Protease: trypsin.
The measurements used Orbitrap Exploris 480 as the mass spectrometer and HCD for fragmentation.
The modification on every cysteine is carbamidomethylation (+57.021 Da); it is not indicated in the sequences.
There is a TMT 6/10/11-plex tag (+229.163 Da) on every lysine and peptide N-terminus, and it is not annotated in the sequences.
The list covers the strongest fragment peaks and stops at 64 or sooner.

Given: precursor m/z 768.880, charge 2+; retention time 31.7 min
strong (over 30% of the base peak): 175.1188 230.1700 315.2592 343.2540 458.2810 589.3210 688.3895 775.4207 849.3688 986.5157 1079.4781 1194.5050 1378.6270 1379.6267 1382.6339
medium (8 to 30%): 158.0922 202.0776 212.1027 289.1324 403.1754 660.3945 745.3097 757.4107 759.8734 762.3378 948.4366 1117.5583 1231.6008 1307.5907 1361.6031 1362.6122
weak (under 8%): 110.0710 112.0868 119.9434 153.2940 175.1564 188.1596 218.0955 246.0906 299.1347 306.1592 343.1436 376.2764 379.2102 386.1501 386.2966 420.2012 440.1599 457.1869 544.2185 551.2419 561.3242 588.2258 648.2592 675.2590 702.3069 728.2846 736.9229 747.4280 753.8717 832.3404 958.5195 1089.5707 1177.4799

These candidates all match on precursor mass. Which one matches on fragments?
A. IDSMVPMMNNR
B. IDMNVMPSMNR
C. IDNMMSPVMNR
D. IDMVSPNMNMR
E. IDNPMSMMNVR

Final answer: D, IDMVSPNMNMR. Match counts for b and y ions: 7 for A, 9 for B, 7 for C, 17 for D and 5 for E.

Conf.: near certain, 99%
Peak assignments:
230.1700 whole tag
458.2810 b(2)
1079.4781 y(9)
1194.5050 y(10)
775.4207 b(5)
688.3895 b(4)
589.3210 b(3)
175.1188 y(1)
849.3688 y(7)
986.5157 b(7)
315.2592 a(1)
343.2540 b(1)
762.3378 y(6)
948.4366 y(8)
212.1027 int. PN
757.4107 b(5)-18
759.8734 p-18^2
403.1754 y(3)-17
660.3945 a(4)
1231.6008 b(9)
745.3097 y(6)-17
289.1324 y(2)-17
158.0922 y(1)-17
1117.5583 b(8)
246.0906 int. NM
561.3242 a(3)
306.1592 y(2)
832.3404 y(7)-17
457.1869 int. PNMN
648.2592 y(5)-17
551.2419 y(4)
1177.4799 y(10)-17
420.2012 y(3)
343.1436 int. PNM
112.0868 immonium R-17
747.4280 a(5)
588.2258 int. PNMNM
958.5195 a(7)
299.1347 int. SPN
218.0955 int. NM-28